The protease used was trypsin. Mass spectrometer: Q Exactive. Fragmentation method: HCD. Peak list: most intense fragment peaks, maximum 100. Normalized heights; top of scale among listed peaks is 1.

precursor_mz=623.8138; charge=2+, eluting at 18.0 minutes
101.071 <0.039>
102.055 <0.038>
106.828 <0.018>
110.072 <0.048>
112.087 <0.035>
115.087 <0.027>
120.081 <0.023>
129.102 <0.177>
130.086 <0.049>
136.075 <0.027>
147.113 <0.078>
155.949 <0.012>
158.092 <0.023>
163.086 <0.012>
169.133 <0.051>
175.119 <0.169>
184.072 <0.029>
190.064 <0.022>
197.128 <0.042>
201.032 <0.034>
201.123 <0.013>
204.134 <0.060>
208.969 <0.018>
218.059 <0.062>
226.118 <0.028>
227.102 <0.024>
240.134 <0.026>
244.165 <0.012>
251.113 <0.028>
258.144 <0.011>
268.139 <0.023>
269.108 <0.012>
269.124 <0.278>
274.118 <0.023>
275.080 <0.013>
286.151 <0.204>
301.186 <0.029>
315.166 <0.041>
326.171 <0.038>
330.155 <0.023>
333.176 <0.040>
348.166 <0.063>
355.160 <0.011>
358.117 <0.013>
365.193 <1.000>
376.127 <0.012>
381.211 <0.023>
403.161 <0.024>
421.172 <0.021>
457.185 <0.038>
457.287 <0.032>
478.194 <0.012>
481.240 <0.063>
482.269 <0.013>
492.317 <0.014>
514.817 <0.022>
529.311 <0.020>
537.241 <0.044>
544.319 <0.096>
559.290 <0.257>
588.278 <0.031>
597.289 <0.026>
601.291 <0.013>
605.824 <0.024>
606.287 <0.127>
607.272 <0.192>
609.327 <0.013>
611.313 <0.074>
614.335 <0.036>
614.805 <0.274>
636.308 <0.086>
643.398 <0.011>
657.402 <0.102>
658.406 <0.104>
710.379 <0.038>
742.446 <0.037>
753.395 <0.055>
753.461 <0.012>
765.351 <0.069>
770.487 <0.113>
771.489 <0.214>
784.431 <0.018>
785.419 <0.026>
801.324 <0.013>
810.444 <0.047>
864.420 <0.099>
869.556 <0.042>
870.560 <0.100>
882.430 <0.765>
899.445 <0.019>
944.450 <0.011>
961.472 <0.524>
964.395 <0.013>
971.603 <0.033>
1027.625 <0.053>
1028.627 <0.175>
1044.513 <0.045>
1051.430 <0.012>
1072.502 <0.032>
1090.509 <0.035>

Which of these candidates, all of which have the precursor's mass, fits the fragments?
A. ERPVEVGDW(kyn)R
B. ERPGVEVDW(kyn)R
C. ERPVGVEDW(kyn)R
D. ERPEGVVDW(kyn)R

The answer is A, ERPVEVGDW(kyn)R. Matched b and y ions stand at 15 for A, 9 for B, 11 for C and 9 for D.

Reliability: fairly confident
Marked peaks: a1+ = 102.06; R-NH3 immonium = 112.09; y1-NH3+ = 158.09; internal-PV-CO = 169.13; y1+ = 175.12; internal-PV = 197.13; b2-H2O+ = 268.14; b2-NH3+ = 269.12; b2+ = 286.15; internal-PVE = 326.17; y2-NH3+ = 348.17; y2+ = 365.19; y8++ = 481.24; b4+ = 482.27; y4+ = 537.24; y9++ = 559.29; internal-PVEVGD = 597.29; b5+ = 611.31; precursor-H2O++ = 614.81; y5+ = 636.31; b6+ = 710.38; y6+ = 765.35; y7+ = 864.42; b8+ = 882.43; y8-NH3+ = 944.45; y8+ = 961.47; a9+ = 1044.51; b9+ = 1072.50